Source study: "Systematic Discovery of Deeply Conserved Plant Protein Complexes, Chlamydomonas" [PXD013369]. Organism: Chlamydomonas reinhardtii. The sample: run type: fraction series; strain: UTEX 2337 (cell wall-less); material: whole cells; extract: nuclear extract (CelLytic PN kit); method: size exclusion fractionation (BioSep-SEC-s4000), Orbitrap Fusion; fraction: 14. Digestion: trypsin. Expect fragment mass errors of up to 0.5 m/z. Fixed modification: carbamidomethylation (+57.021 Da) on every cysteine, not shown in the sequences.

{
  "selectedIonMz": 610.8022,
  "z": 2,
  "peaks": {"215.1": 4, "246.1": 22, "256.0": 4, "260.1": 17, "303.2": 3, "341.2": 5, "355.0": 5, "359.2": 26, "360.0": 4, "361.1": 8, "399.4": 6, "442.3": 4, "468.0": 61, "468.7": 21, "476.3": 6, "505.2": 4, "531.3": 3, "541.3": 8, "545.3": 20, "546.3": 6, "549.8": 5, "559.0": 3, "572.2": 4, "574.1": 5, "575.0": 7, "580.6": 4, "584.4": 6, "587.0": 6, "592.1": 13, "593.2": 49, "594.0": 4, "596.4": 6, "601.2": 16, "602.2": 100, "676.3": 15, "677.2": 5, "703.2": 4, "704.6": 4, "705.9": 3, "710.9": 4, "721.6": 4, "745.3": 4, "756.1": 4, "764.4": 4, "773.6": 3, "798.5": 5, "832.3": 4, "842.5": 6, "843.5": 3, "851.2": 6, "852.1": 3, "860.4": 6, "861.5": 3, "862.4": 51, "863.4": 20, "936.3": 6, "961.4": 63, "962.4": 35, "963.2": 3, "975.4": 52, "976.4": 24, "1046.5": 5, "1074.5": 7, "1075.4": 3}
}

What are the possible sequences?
{"MKVWAEDDVK": "99%"}

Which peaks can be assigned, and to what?
602.2 is parent-H2O++, 961.4 is y8+, 975.4 is b8+, 862.4 is y7+, 962.4 is y8+ M+1, 359.2 is b3+, 976.4 is b8+ M+1, 246.1 is y2+, 863.4 is y7+ M+1, 545.3 is b4+, 260.1 is b2+, 676.3 is y6+, 361.1 is y3+, 1074.5 is b9+, 860.4 is b7+, 476.3 is y4+, 546.3 is b4+ M+1, 677.2 is y6+ M+1, 341.2 is b3-H2O+, 1046.5 is a9+, 745.3 is b6+, 360.0 is b3+ M+1, 861.5 is b7+ M+1, 1075.4 is b9+ M+1, 303.2 is y5++

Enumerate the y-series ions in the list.
y2, y3, y4, y5, y6, y7 and y8.